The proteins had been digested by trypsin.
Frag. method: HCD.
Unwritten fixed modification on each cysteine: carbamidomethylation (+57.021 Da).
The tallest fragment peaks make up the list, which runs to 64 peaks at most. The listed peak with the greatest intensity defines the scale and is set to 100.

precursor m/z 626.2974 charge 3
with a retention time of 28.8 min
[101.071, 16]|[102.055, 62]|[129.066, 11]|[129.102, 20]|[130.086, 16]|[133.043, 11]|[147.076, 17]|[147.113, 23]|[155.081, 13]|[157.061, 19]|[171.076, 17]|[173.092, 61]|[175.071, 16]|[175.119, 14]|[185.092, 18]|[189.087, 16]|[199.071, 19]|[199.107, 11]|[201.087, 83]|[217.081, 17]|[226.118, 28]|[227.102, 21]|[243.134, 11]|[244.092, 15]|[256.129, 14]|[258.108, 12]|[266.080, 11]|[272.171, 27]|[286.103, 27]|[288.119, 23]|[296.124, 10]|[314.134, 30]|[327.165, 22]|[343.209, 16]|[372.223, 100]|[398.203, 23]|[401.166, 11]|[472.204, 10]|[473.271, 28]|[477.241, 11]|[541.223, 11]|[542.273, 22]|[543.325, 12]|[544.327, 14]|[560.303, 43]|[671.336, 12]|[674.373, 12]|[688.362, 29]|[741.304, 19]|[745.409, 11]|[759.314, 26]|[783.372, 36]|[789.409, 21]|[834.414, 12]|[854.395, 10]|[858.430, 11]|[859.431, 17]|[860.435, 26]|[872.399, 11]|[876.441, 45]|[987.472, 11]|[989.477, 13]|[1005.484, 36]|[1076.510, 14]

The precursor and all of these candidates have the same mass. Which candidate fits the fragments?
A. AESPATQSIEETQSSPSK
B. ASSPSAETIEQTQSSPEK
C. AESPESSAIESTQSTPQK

Answer: C

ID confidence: high
Assigned peaks: Q immonium 101.071 | E immonium 102.055 | y1-H2O 129.102 | y1-NH3 130.086 | internal SS-CO 147.076 | y1 147.113 | internal SS-H2O 157.061 | internal ST-H2O 171.076 | a2 173.092 | internal SS 175.071 | internal SP 185.092 | internal ST 189.087 | internal ES-H2O 199.071 | internal TP 199.107 | b2 201.087 | internal ES 217.081 | internal PQ 226.118 | internal PE 227.102 | internal IE 243.134 | b3 288.119 | internal ESP-H2O 296.124 | internal ESP 314.134 | internal TPQ 327.165 | y3 372.223 | internal SPES 401.166 | internal PESSA 472.204 | y4 473.271 | y5 560.303 | y6-NH3 671.336 | y6 688.362 | b8-H2O 741.304 | b8 759.314 | y7 789.409 | b9-H2O 854.395 | y8-H2O 858.430 | b9 872.399 | y8 876.441 | y9-H2O 987.472 | y9 1005.484